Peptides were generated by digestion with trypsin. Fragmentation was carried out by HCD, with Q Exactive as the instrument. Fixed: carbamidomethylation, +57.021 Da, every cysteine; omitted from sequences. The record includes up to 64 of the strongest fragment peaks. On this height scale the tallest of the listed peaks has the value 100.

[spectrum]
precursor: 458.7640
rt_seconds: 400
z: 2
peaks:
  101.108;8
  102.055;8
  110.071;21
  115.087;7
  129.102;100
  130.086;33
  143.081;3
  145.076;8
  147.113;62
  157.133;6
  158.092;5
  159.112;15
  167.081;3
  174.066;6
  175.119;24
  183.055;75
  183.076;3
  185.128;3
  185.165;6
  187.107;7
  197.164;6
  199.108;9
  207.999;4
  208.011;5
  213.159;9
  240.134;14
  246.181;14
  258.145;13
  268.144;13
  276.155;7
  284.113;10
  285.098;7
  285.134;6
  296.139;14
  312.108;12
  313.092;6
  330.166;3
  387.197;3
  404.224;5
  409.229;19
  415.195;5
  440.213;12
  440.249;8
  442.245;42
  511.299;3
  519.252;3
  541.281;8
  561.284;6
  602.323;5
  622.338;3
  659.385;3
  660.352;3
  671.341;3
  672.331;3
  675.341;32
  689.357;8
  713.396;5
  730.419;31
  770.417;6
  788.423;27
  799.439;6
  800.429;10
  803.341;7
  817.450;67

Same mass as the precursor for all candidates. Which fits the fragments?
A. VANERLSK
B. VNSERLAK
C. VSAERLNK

VSAERLNK (C).

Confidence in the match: good
Peak identities: y1 = 147.113; y5 = 659.385; y6 = 730.419; y7 = 817.450; y7++ = 409.229; b2 = 187.107; b3 = 258.145; b7 = 770.417; y1-H2O = 129.102; y1-NH3 = 130.086; y6-NH3 = 713.396; y7-H2O = 799.439; y7-NH3 = 800.429; b3-H2O = 240.134; a2 = 159.112; immonium K = 101.108; immonium E = 102.055